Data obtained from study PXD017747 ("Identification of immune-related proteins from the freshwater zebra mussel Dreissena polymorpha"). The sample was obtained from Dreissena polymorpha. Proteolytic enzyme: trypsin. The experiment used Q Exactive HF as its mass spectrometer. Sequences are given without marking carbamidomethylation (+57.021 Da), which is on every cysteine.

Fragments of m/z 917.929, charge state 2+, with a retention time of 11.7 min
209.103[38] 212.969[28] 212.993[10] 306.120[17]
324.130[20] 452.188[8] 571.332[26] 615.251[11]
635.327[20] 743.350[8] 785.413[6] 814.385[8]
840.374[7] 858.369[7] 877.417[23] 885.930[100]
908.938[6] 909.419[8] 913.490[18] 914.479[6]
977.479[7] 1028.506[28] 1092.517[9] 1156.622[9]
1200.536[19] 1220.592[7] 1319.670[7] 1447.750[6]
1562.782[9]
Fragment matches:
- y(5), 635.327
- y(8), 977.479
- y(9), 1092.517
- y(10), 1220.592
- b(2), 209.103
- b(3), 324.130
- b(4), 452.188
- b(5), 615.251
- b(6), 743.350
- b(7), 858.369
- b(10), 1200.536
- y(5)-CH4SO, 571.332
- y(9)-CH4SO, 1028.506
- y(11)-CH4SO, 1319.670
- b(3)-H2O, 306.120
- p-CH4SO++, 885.930
- p-NH3++, 909.419
Top hit: HADQYKDQVDKM[Oxidation]NAR
Match confidence: 0.99
PTMs: oxidation on M12
Formula: C75H119N25O27S
Share of listed intensity explained: 71%
Cleavages seen: 7 of 14
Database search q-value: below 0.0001
Species: Dreissena polymorpha
Order taken from the database: H1-A2, Q8-D10, K11-R15